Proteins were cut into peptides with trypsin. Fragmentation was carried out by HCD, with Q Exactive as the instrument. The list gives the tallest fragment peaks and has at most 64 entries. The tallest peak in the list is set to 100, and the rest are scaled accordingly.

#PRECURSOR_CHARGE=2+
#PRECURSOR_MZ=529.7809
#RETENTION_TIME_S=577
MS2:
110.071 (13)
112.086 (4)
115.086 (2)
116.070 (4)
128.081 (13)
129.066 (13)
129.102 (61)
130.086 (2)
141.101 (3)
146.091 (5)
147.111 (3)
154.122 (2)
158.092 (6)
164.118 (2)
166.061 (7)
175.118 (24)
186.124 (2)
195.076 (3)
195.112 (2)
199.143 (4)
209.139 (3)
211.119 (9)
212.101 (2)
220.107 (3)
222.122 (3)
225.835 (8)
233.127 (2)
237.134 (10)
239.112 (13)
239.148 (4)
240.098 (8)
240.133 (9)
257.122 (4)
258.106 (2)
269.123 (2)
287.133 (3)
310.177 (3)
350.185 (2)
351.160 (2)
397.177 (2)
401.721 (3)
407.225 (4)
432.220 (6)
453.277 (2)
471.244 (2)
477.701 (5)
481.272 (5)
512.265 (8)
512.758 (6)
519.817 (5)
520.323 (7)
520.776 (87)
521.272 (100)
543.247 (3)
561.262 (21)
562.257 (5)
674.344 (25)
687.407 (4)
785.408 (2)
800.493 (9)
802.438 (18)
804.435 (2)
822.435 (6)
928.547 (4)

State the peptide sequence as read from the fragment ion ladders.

Given a precursor m/z of 529.7809 and a charge of 2+, the neutral mass equals 1057.547 Da.

Reading from the C-terminal end, the y series starts at water plus a proton (19.018):
y1 175.118: +156.100 = R
y3 432.220: +257.102 = a gap that fits A + W, or C(+57.02) + P, or E + Q (order open)
y4 561.262: +129.042 = E
y5 674.344: +113.082 = L/I
y6 802.438: +128.094 = K
MH+ exceeds the last y ion by 256.12, corresponding to possibly Q + Q

These singly charged ions give only part of the sequence: (256.12 Da)KLE(257.102 Da)R. I and L are not distinguished.

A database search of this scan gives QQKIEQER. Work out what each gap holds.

256.12 = QQ (calculated 256.117)
257.102 = QE (calculated 257.101)
The whole peptide comes to 1057.552 Da, against 1057.547 measured.

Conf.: 98%
Assignments: y(1) 175.12, y(3) 432.22, y(4) 561.26, y(5) 674.34, y(6) 802.44, y(6)++ 401.72, b(2) 257.12, y(1)-NH3 158.09, y(2)-NH3 287.13, y(4)-H2O 543.25, y(6)-NH3 785.41, b(2)-H2O 239.11, b(2)-NH3 240.10, b(4)-NH3 481.27, p-H2O++ 520.78, p-NH3++ 521.27, int. EQ 258.11, immonium R-NH3 112.09